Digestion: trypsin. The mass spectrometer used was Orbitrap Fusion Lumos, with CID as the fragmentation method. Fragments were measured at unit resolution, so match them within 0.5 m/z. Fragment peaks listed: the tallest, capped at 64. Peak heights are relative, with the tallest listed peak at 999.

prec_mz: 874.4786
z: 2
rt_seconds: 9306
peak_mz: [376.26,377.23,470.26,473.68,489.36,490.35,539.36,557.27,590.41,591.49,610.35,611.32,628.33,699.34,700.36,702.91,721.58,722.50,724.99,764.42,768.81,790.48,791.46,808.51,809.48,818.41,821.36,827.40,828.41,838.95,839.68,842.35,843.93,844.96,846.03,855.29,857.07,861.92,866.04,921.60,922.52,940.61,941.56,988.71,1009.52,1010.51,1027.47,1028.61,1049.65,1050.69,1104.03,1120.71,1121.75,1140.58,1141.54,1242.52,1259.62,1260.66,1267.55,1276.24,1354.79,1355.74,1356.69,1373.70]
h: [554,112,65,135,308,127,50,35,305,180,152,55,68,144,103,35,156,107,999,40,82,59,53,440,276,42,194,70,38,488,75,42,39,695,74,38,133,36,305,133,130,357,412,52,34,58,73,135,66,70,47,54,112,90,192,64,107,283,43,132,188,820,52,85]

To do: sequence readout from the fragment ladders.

Precursor m/z 874.4786 at 2+ works out to 1746.943 Da neutral mass.

y ladder from the C-terminus, baseline water + proton = 19.018:
y1 376.26: +357.24 = K(+229.16)
y2 489.36: +113.10 = L/I
y3 590.41: +101.05 = T
y4 721.58: +131.17 = M
y5 808.51: +86.93 = S
y6 921.60: +113.09 = L/I
y7 1049.65: +128.05 = Q
y8 1120.71: +71.06 = A
Last y ion to MH+: 627.24 = unidentified residues

b series, read from the N-terminus, starting from a proton (1.007):
b ion 470.26: +469.25 = unidentified residues
b ion 557.27: +87.01 = S
b ion 628.33: +71.06 = A
b ion 699.34: +71.01 = A
b ion 827.40: +128.06 = Q
b ion 940.61: +113.21 = L/I
b ion 1027.47: +86.86 = S
b ion 1259.62: +232.15 = a mass that would fit M + T
How far from the last b ion to MH+ minus water? 470.32 = a mass that would fit K(+229.16) + L/I

Result: [469.25]SAAQLSMTLK(+229.16), incomplete where a mass is shown. Each L may be isoleucine.

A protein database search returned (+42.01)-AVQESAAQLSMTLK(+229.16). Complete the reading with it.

469.25: (+42.01)-AVQE, 469.217 by calculation
The whole peptide comes to 1746.939 Da, against 1746.943 measured.

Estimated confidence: 99%
Fragment annotation:
mz,ion
376.26,y1
377.23,y1 isotope
470.26,b4
489.36,y2
490.35,y2 isotope
539.36,b5-H2O
557.27,b5
590.41,y3
610.35,b6-H2O
628.33,b6
699.34,b7
721.58,y4
790.48,y5-H2O
808.51,y5
809.48,y5 isotope
827.40,b8
828.41,b8 isotope
921.60,y6
940.61,b9
1009.52,b10-H2O
1010.51,b10-NH3
1027.47,b10
1049.65,y7
1120.71,y8
1140.58,b11-H2O
1141.54,b11-NH3
1242.52,b12-NH3
1259.62,b12
1260.66,y10-H2O